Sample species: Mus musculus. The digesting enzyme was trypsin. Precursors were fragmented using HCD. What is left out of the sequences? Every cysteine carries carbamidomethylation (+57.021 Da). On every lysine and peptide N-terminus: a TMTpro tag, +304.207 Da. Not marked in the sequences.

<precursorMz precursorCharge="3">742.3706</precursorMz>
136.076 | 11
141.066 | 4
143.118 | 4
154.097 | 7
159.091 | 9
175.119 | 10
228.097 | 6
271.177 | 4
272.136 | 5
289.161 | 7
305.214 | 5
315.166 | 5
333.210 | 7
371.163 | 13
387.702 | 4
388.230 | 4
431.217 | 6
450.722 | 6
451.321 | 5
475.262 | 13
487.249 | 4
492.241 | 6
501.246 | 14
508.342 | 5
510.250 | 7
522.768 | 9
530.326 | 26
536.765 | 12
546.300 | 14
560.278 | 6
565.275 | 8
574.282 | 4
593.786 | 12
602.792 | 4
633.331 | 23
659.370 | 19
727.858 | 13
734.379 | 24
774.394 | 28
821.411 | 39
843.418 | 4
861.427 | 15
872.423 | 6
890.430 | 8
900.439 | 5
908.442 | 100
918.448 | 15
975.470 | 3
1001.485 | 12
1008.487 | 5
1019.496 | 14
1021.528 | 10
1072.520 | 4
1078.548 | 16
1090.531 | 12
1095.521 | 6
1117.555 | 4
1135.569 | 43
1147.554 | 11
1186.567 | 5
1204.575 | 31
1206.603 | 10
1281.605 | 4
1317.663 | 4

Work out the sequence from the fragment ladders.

The precursor at m/z 742.3706 with charge 3+ has a neutral mass of 2224.090 Da.

y-ion ladder, read starting at the C-terminus, from H2O plus a proton (19.018):
y1 175.119: +156.101 = R
y2 289.161: +114.042 = N
y3 388.230: +99.069 = V
y4 475.262: +87.032 = S
y5 546.300: +71.038 = A
y6 633.331: +87.031 = S
y7 734.379: +101.048 = T
y8 821.411: +87.032 = S
y9 908.442: +87.031 = S
y10 1021.528: +113.086 = L/I
y11 1078.548: +57.020 = G
y12 1135.569: +57.021 = G
y13 1206.603: +71.034 = A
Last y ion to whole peptide (MH+): 1018.49 = a gap, left open

Here is the b series, read from the N-terminus and starting from a proton (1.007):
b2 530.326: +529.319 = a gap, perhaps P + Q, after taking off the terminal +304.21
b3 659.370: +129.044 = E
b4 774.394: +115.024 = D
b5 861.427: +87.033 = S
b6 918.448: +57.021 = G
b7 1019.496: +101.048 = T
b8 1090.531: +71.035 = A
b9 1147.554: +57.023 = G
b10 1204.575: +57.021 = G
b11 1317.663: +113.088 = L/I

Result: [gap 529.319]EDSGTAGGLSSTSASVNR, incomplete where a mass is shown. Leu and Ile weigh the same, so both are written L.

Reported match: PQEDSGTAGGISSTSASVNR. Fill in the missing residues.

529.319 = [+304.2071]-PQ (calculated 529.318)
Peptide mass: 2224.089 Da (calculated).

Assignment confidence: very strong
Peak labels:
175.119 y1
272.136 y2-NH3
289.161 y2
305.214 whole tag
315.166 internal-GGIS
388.230 y3
475.262 y4
530.326 b2
546.300 y5
633.331 y6
659.370 b3
734.379 y7
774.394 b4
821.411 y8
843.418 b5-H2O
861.427 b5
890.430 y9-H2O
900.439 b6-H2O
908.442 y9
918.448 b6
1001.485 b7-H2O
1019.496 b7
1021.528 y10
1072.520 b8-H2O
1078.548 y11
1090.531 b8
1117.555 y12-H2O
1135.569 y12
1147.554 b9
1186.567 b10-H2O
1204.575 b10
1206.603 y13
1317.663 b11